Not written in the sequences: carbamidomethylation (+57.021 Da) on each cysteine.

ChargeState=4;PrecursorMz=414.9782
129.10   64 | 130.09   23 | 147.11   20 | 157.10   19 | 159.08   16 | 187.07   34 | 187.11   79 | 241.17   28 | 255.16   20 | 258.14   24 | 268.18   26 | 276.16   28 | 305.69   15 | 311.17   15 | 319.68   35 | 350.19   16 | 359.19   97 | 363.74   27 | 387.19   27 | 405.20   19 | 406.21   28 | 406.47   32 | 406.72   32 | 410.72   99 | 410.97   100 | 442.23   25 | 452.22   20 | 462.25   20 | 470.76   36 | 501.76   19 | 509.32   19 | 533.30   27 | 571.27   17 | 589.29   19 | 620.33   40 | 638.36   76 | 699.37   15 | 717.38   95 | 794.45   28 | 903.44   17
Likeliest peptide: KRIQEVGEPSKEEK
Estimated probability: 0.99
Other possibilities: none in contention
PTMs: none | Calculated monoisotopic mass: 1655.8842 Da | Precursor error: -0.3 ppm | Explained intensity: 80% | Bonds covered: 8 of 13 | Neutral mass: 1655.884 Da | Stretches of unproven order: K1-E5, G7-E8
Explained peaks: 410.97 precursor-NH3^4 13C, 410.72 precursor-NH3^4, 359.19 y6^2, 717.38 y6, 638.36 b5-NH3, 129.10 y1-H2O, 620.33 y5, 470.76 b8^2, 319.68 b5-NH3^2, 187.07 int GE, 794.45 b7-NH3, 276.16 y2, 387.19 y3-H2O, 533.30 y4, 268.18 b2-NH3, 442.23 int EPSK, 258.14 y2-H2O, 130.09 y1-NH3, 452.22 y8^2, 255.16 b4-NH3^2, 147.11 y1, 462.25 b8-NH3^2, 501.76 y9^2, 509.32 b4-NH3, 405.20 y3, 157.10 int VG, 571.27 int PSKEE, 903.44 y8, 159.08 int GE-CO, 350.19 y6-H2O^2, 699.37 y6-H2O

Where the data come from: Species: Homo sapiens. Proteins were digested with trypsin. The fragmentation method was HCD.